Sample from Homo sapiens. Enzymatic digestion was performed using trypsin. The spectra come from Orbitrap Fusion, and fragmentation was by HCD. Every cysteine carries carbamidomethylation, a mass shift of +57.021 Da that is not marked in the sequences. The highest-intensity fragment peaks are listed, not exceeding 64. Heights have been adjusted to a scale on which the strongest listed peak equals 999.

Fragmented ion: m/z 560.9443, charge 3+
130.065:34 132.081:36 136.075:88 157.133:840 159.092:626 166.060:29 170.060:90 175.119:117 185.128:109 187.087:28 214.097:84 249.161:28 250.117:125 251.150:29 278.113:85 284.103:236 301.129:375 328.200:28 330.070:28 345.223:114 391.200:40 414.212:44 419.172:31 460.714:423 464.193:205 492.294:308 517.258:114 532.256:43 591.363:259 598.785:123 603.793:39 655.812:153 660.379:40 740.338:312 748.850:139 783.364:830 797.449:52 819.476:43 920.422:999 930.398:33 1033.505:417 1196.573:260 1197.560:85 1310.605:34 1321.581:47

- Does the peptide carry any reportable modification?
  No, nothing to report.

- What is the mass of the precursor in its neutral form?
  The expression (m/z − 1.00728) × 3 evaluates to 1679.811 Da.

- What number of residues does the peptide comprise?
  Its length is 13 residues.

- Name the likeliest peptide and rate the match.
  AIWNYIHCMFGIR
Match probability: 0.99

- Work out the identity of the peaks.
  {"y7": 920.422, "a2": 157.133, "y6": 783.364, "imm. W": 159.092, "y7²⁺": 460.714, "y8": 1033.505, "int(WN)": 301.129, "y11-NH3²⁺": 740.338, "y4": 492.294, "y9": 1196.573, "int(WNY)": 464.193, "y10²⁺": 655.812, "y11²⁺": 748.850, "int(NY-CO)": 250.117, "y9²⁺": 598.785, "y1": 175.119, "y8²⁺": 517.258, "y3": 345.223, "b2": 185.128, "imm. Y": 136.075, "int(NY)": 278.113, "int(IWN)": 414.212, "int(NYI)": 391.200, "y10": 1310.605, "int(IH)": 251.150, "y3-NH3": 328.200}

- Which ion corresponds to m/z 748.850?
  m/z 748.850 is assigned as y11²⁺, that is, the last 11 residues (WNYIHCMFGIR), charge 2+.